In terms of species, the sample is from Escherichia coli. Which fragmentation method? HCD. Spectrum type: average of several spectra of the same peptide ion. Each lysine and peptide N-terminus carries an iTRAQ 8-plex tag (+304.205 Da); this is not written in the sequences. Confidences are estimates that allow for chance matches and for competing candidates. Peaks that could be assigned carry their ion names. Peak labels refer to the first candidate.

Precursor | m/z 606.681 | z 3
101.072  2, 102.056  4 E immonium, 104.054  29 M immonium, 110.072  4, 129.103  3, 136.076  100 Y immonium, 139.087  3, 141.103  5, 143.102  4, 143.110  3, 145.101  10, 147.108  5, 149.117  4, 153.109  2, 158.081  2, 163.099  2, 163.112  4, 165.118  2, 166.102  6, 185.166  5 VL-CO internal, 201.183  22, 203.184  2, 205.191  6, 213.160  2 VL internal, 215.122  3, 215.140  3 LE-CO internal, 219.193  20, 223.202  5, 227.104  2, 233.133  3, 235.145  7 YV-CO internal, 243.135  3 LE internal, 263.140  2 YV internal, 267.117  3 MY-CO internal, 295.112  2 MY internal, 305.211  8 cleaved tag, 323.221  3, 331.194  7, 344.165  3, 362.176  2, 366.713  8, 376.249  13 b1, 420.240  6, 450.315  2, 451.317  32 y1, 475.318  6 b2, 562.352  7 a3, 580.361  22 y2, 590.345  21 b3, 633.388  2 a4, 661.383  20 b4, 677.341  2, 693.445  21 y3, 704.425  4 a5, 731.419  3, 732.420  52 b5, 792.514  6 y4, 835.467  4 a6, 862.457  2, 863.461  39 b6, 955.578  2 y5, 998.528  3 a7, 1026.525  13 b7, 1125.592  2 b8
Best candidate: AVDAAMYVLEK (99%)
Monoisotopic mass: 1817.0218 Da
Protein's organism: Escherichia coli